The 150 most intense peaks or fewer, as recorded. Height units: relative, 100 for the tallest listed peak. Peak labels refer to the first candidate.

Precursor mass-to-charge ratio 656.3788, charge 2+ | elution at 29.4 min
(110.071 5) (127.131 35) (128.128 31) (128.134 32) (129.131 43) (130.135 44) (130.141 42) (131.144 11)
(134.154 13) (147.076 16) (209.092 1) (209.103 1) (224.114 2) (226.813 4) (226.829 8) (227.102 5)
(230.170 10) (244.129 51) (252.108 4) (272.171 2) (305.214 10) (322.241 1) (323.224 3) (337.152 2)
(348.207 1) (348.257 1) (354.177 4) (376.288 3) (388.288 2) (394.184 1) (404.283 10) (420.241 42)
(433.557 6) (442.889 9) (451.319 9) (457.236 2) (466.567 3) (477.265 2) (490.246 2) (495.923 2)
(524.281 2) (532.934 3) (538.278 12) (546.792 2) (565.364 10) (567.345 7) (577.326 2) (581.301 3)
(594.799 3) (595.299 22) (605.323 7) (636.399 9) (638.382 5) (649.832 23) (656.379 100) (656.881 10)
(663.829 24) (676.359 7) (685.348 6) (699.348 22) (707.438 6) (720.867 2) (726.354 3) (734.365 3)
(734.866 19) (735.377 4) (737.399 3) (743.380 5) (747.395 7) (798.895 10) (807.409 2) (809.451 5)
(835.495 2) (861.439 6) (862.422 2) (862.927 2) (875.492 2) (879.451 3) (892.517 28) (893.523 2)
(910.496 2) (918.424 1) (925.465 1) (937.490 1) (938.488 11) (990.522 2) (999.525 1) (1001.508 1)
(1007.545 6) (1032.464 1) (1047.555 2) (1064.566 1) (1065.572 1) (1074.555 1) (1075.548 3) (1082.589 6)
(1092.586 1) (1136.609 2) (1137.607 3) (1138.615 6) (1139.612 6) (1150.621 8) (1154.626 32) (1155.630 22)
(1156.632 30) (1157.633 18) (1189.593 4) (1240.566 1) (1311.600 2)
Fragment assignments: y1 = 451.319, y2 = 565.364, y3 = 636.399, y4 = 707.438, y5 = 835.495, y6 = 892.517, b1 = 420.241, b2 = 477.265, b3 = 605.323, b4 = 676.359, b5 = 747.395, b6 = 861.439, y6-17 = 875.492, a3 = 577.326, p^2 = 656.379, tag ion = 305.214, reporter ion = 127.131, reporter ion = 128.128, reporter ion = 128.134, reporter ion = 129.131, reporter ion = 130.135, reporter ion = 130.141, reporter ion = 131.144, reporter ion = 134.154, p^2 iso1 = 656.881, y6 iso1 = 893.523
Interpretation: [TMTpro]-N[Deamidated]GQAANK[TMTpro]
Estimated probability: 99%
Mods: a TMTpro tag on the N-terminus, deamidation on N1 and a TMTpro tag on K7
Explained intensity: 49%
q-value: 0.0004
Precursor neutral mass: 1310.743 Da

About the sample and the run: Proteolytic enzyme: trypsin. Run on Orbitrap Fusion Lumos.